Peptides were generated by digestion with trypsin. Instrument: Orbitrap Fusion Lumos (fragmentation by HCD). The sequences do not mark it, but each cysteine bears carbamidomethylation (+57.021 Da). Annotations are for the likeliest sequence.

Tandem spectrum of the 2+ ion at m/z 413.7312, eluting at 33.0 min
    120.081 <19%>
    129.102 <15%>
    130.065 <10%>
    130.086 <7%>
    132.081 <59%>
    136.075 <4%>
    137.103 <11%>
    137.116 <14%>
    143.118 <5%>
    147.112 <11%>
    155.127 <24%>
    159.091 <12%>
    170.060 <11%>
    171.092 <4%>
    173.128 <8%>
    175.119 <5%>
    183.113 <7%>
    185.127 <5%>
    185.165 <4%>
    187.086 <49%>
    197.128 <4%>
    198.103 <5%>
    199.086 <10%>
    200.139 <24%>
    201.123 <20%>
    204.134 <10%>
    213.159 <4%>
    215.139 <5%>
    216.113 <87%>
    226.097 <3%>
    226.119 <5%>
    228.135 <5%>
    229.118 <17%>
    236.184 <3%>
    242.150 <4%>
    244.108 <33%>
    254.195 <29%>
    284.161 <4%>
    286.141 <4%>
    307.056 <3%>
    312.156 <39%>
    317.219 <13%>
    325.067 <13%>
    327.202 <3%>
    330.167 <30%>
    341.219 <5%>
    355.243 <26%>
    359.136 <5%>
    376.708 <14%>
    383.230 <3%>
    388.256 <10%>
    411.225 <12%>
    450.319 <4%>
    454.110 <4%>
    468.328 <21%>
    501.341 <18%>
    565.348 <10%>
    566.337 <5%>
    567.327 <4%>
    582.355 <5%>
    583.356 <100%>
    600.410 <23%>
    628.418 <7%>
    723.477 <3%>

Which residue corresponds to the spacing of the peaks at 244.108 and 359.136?
With a residue mass of 115.027, aspartate (D) matches the gap of 115.028.

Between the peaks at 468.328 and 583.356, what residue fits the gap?
The residue matching the gap of 115.028 is aspartate (D), residue mass 115.027.

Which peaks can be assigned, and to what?
y1 at 155.127 | y2 at 254.195 | y3 at 355.243 | y4 at 468.328 | y5 at 583.356 | b2 at 244.108 | b3 at 359.136 | y1-H2O at 137.116 | y2-H2O at 236.184 | y4-H2O at 450.319 | y5-H2O at 565.348 | y6-NH3²⁺ at 376.708 | b2-H2O at 226.097 | a2 at 216.113 | int(DLT-H2O) at 312.156 | int(DLT) at 330.167 | imm. W at 159.091

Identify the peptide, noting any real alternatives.
GWDLTVK[Label:13C(6)15N(2)] (almost certain)

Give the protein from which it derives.
Ubiquitin-like protein ISG15 (ISG15, P05161), residues 2 to 8.

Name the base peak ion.
The peak at m/z 583.356 is assigned to y5, which represents the last 5 residues (DLTVK), charge 1+.

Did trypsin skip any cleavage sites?
The peptide contains none.